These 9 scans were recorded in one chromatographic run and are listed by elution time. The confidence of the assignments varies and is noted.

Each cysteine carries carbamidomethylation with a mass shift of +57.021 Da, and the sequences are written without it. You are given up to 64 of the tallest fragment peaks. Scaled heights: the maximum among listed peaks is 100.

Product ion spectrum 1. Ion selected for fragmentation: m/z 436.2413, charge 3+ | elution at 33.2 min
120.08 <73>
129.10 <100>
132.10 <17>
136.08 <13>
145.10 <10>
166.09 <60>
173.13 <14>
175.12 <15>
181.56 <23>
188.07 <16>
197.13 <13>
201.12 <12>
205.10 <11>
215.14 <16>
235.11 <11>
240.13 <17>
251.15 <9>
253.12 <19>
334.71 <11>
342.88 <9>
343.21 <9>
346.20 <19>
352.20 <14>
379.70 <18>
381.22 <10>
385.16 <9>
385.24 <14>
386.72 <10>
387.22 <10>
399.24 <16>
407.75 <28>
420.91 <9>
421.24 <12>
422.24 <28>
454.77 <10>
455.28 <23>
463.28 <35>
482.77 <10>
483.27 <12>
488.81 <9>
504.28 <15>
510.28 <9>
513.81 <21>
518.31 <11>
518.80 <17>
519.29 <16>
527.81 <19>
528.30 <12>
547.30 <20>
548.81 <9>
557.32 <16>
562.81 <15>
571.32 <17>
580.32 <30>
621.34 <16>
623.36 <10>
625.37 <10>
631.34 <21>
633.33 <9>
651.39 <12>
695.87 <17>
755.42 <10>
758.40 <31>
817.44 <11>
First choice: RLRLEEKESF (0.95)
Calculated mass: 1305.7041 Da
Precursor error: -1.6 ppm
Matched intensity: 29%
Bonds covered: 5 of 9
From protein: ERC protein 2 (ERC2, O15083)
Observed mass: 1305.702 Da
Residues whose order the peaks leave open: R1-E5
Interpreted peaks:
120.08,imm F
166.09,y_1
463.28,b_7(2+)
253.12,y_2
527.81,b_8(2+)
518.80,b_8-H2O(2+)
571.32,b_9(2+)
399.24,b_6(2+)
519.29,b_8-NH3(2+)
562.81,b_9-NH3(2+)
651.39,b_5-NH3
334.71,b_5(2+)
235.11,y_2-H2O
454.77,b_7-NH3(2+)

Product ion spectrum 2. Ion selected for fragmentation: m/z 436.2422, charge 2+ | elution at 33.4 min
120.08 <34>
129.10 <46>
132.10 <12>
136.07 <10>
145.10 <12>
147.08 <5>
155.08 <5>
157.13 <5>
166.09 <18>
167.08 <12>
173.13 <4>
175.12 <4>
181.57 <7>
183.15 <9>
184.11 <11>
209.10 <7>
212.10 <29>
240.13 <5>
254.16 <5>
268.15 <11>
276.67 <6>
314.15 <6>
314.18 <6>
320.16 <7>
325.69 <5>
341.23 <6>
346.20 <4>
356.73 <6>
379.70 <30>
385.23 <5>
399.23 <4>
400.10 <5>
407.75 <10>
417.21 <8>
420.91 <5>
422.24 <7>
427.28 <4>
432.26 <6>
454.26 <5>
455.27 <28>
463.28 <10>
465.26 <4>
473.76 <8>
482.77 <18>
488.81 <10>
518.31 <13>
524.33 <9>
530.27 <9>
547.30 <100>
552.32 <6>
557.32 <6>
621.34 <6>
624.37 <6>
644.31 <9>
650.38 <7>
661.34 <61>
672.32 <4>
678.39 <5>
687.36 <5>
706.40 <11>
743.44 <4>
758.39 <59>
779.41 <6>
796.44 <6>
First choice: IARNPPGF (0.95)
Calculated mass: 870.4712 Da
Precursor error: -1.5 ppm
Matched intensity: 30%
Bonds covered: 6 of 7
From protein: Serine/arginine-rich splicing factor 7 (SRSF7, Q16629)
Observed mass: 870.470 Da
Residues whose order the peaks leave open: P6-G7
Interpreted peaks:
758.39,y_7
120.08,imm F
379.70,y_7(2+)
455.27,b_4
166.09,y_1
706.40,b_7
268.15,b_5-NH3(2+)
417.21,y_4
320.16,y_3
341.23,b_3
552.32,b_5
276.67,b_5(2+)
157.13,a_2
687.36,y_6
427.28,a_4
465.26,int RNPP

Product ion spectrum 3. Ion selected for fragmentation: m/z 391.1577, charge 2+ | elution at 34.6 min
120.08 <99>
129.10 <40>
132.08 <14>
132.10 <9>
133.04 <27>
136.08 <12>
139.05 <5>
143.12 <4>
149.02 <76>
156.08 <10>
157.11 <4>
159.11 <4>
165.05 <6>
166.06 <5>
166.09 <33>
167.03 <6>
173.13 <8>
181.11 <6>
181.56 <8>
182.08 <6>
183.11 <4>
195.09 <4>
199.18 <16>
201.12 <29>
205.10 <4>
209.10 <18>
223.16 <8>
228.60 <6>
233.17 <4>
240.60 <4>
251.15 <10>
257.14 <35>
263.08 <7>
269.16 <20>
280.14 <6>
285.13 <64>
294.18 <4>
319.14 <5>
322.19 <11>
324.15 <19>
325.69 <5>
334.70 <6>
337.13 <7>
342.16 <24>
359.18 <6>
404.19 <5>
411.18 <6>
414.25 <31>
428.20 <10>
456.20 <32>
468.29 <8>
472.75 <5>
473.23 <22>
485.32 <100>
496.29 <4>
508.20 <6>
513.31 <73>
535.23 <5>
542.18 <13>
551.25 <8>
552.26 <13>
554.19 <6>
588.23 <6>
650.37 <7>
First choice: no confident match
Observed mass: 780.301 Da

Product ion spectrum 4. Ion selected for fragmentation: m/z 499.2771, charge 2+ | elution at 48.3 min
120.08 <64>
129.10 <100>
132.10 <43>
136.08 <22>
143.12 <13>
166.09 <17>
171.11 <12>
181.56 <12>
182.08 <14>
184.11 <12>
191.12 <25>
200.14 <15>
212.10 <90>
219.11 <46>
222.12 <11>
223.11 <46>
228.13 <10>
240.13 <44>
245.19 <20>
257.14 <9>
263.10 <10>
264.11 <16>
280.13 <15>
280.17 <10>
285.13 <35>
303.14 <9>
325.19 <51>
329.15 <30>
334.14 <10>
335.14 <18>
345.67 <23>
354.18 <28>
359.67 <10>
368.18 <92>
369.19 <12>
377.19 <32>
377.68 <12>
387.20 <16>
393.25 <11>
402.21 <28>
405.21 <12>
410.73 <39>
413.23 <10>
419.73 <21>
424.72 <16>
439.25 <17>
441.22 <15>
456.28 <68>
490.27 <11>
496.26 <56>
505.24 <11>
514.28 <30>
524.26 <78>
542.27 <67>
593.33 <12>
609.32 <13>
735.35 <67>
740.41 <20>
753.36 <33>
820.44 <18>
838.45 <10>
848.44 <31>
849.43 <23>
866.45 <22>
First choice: EKFHPNLL (0.90)
Calculated mass: 996.5393 Da
Precursor error: +0.4 ppm
Matched intensity: 58%
Bonds covered: 5 of 7
From protein: Rap guanine nucleotide exchange factor 4 (RAPGEF4, Q8WZA2)
Observed mass: 996.540 Da
Residues whose order the peaks leave open: E1-K2, P5-N6
Interpreted peaks:
368.18,b_6-H2O(2+)
212.10,int PN
524.26,b_4-H2O
456.28,y_4
735.35,b_6-H2O
542.27,b_4
120.08,imm F
325.19,int PNL
240.13,b_2-H2O
132.10,y_1
285.13,int FH
753.36,b_6
377.19,b_6(2+)
848.44,b_7-H2O
514.28,a_4
849.43,b_7-NH3
866.45,b_7
245.19,y_2
740.41,y_6
439.25,y_4-NH3
387.20,b_3-H2O
424.72,b_7-H2O(2+)
200.14,int NL-CO
184.11,int PN-CO
405.21,b_3
490.27,precursor-H2O(2+)
413.23,int KFH
228.13,int NL
257.14,int FH-CO

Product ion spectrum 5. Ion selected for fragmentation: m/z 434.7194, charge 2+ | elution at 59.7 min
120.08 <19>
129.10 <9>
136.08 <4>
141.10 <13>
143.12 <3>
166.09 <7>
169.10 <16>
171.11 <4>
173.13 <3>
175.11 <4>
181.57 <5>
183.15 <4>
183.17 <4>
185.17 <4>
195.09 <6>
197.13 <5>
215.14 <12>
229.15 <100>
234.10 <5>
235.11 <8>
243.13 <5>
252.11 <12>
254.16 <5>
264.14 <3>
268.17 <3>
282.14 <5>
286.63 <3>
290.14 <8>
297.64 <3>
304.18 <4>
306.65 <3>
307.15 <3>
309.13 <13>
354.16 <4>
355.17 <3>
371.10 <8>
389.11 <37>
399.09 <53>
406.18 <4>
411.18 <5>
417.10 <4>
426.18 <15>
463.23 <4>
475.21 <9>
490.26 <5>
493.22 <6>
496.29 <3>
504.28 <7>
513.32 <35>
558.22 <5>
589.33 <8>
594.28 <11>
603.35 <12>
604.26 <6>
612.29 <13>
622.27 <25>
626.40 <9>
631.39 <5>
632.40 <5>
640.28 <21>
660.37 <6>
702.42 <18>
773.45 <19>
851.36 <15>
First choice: GGHGPSFPL (0.90)
Calculated mass: 867.4239 Da
Precursor error: +0.4 ppm
Matched intensity: 33%
Bonds covered: 5 of 8
From protein: X-ray repair cross-complementing protein 5 (XRCC5, P13010)
Observed mass: 867.424 Da
Residues whose order the peaks leave open: G1-H3, P8-L9
Interpreted peaks:
229.15,y_2
622.27,b_7-H2O
640.28,b_7
120.08,imm F
309.13,b_4
612.29,a_7
252.11,b_3
475.21,b_6-H2O
493.22,b_6
234.10,b_3-H2O
406.18,b_5

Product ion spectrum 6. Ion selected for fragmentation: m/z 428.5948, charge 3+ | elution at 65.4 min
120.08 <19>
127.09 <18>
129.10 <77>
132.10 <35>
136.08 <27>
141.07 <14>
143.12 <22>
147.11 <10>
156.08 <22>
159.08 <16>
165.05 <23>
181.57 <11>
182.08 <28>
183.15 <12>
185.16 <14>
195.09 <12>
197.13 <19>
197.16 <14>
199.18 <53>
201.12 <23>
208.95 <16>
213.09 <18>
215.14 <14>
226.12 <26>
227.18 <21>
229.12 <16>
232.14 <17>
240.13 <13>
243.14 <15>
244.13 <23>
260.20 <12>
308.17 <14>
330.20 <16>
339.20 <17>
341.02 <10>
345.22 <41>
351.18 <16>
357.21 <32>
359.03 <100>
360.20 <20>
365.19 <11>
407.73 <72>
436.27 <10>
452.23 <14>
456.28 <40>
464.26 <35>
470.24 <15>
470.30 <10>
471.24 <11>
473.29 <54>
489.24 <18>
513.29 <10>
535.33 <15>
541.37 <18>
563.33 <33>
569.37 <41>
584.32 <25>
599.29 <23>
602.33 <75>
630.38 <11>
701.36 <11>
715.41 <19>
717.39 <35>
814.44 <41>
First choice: KDIVLLEQGRL (0.99)
Calculated mass: 1282.7609 Da
Precursor error: +1.3 ppm
Matched intensity: 29%
Bonds covered: 8 of 10
From protein: Pyruvate dehydrogenase phosphatase regulatory subunit, mitochondrial (PDPR, Q8NCN5)
Observed mass: 1282.763 Da
Residues whose order the peaks leave open: K1-D2, G9-R10
Interpreted peaks:
602.33,y_5
473.29,y_4
345.22,y_3
569.37,b_5
456.28,b_4
132.10,y_1
357.21,b_3
226.12,b_2-H2O
584.32,y_5-H2O
244.13,b_2
715.41,y_6
541.37,a_5
339.20,b_3-H2O
471.24,int EQGR

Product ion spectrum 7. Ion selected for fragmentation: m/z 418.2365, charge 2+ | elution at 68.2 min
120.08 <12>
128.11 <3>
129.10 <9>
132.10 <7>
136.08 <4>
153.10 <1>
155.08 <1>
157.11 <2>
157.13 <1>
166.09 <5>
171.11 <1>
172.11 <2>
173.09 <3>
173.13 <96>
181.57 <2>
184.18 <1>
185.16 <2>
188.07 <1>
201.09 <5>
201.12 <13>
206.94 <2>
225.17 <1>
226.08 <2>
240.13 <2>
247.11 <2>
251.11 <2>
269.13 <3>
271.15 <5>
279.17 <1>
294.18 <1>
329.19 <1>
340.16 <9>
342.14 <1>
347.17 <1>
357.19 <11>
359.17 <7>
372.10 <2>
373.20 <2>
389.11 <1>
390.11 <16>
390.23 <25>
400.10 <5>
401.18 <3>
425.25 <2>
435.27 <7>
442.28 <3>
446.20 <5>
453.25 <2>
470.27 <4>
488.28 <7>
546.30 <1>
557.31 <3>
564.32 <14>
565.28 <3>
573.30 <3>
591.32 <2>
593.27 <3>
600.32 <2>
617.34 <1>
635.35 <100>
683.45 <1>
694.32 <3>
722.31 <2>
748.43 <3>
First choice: SLAERLF (0.98)
Calculated mass: 834.4600 Da
Precursor error: -1.8 ppm
Matched intensity: 62%
Bonds covered: 6 of 6
From protein: N-acetylaspartate synthetase (NAT8L, Q8N9F0)
Observed mass: 834.458 Da
Residues whose order the peaks leave open: none
Interpreted peaks:
635.35,y_5
173.13,a_2
564.32,y_4
201.12,b_2
120.08,imm F
357.19,int AER
435.27,y_3
201.09,int AE
166.09,y_1
470.27,int LAER
748.43,y_6
173.09,int AE-CO
557.31,b_5
279.17,y_2
546.30,y_4-H2O
617.34,y_5-H2O

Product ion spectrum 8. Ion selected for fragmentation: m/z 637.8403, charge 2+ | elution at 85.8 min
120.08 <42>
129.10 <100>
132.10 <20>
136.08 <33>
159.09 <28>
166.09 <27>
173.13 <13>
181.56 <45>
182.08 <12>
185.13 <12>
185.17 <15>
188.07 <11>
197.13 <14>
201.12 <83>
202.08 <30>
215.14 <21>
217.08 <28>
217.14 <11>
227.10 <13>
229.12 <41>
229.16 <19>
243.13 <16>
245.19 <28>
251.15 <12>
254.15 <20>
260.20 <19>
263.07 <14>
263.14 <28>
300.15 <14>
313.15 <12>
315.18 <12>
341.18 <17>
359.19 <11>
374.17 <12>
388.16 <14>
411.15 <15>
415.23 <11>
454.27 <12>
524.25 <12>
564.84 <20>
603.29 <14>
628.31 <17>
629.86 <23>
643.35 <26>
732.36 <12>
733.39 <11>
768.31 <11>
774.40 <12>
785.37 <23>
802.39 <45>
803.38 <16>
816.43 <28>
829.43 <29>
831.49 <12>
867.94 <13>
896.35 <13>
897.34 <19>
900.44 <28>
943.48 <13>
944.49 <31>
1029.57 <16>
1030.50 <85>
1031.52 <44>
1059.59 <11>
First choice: SNWKSQAIDLL (0.90)
Calculated mass: 1273.6667 Da
Precursor error: -0.5 ppm
Matched intensity: 19%
Bonds covered: 6 of 10
From protein: Isoform RTN1-C of Reticulon-1 (RTN1, Q16799-3)
Observed mass: 1273.666 Da
Residues whose order the peaks leave open: S1-N2, K4-S5, Q6-A7, I8-D9
Interpreted peaks:
1030.50,b_9
802.39,b_7
202.08,b_2
159.09,imm W
245.19,y_2
132.10,y_1
603.29,b_5
388.16,b_3
774.40,a_7

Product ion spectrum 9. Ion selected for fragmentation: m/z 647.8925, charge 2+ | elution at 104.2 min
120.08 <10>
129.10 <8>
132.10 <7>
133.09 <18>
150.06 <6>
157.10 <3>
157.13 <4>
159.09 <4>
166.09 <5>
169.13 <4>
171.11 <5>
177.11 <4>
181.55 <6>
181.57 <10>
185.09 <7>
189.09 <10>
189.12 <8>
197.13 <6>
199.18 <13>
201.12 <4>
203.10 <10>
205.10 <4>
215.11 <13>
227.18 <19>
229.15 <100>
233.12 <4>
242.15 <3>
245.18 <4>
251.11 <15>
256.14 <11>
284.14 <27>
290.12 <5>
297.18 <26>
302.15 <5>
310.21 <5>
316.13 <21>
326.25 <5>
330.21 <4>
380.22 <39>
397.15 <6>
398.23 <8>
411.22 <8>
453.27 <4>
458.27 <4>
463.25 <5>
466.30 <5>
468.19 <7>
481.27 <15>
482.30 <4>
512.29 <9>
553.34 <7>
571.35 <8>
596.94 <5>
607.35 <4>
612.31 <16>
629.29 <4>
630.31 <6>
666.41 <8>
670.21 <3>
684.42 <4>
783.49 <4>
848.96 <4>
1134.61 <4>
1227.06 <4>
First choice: ILVASSLVPWPL (0.99)
Calculated mass: 1293.7697 Da
Precursor error: +0.6 ppm
Matched intensity: 32%
Bonds covered: 7 of 11
From protein: Myelin and lymphocyte protein (MAL, P21145)
Observed mass: 1293.770 Da
Residues whose order the peaks leave open: A4-S6, P9-W10
Interpreted peaks:
229.15,y_2
227.18,b_2
199.18,a_2
512.29,y_4
571.35,b_6
666.41,b_7-H2O
132.10,y_1
553.34,b_6-H2O
310.21,int LVP
326.25,b_3
466.30,b_5-H2O
684.42,b_7
159.09,imm W
783.49,b_8

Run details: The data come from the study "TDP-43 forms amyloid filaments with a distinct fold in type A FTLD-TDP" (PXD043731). In terms of species, the sample is from Homo sapiens. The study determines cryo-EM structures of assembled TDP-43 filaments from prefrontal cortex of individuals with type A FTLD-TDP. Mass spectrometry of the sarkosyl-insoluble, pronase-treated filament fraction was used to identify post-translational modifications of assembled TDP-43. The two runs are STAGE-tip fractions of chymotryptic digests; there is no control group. Cleaved with chymotrypsin. Spectra were recorded on Orbitrap Eclipse using HCD fragmentation.